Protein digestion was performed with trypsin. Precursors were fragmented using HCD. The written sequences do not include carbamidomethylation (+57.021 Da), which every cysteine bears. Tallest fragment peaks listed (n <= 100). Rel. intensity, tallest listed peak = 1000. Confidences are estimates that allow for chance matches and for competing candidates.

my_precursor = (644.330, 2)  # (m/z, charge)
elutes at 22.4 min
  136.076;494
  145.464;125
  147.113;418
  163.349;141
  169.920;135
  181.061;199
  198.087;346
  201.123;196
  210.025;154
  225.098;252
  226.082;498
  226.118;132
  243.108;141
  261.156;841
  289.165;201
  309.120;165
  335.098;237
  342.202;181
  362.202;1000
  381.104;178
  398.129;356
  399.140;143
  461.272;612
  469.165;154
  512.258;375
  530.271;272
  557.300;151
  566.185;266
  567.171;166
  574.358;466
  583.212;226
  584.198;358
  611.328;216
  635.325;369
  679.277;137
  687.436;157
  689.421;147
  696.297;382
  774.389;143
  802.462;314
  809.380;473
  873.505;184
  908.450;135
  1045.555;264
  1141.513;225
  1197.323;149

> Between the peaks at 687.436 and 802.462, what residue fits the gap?
Gap 115.026: aspartate (D), residue mass 115.027.

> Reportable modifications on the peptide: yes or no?
The answer is no.

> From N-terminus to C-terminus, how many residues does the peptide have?
Peptide length = 12 residues.

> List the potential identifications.
1. QNGDADIIVTNK, 99%

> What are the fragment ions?
  362.202 y3
  261.156 y2
  461.272 y4
  226.082 b2-NH3
  809.380 b8-H2O
  574.358 y5
  147.113 y1
  696.297 b7-H2O
  635.325 prec-H2O++
  584.198 b6-NH3
  398.129 b4-NH3
  802.462 y7
  1045.555 y10
  225.098 b2-H2O
  583.212 b6-H2O
  201.123 internal VT
  873.505 y8
  342.202 internal DII
  687.436 y6
  469.165 b5-NH3
  243.108 b2
  908.450 b9-H2O

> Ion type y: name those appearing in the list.
y1, y2, y3, y4, y5, y6, y7, y8 and y10.

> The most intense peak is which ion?
Identity of m/z 362.202: y3 - the last 3 residues (TNK), charge 1+.

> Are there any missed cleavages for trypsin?
Count: 0.

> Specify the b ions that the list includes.
b2.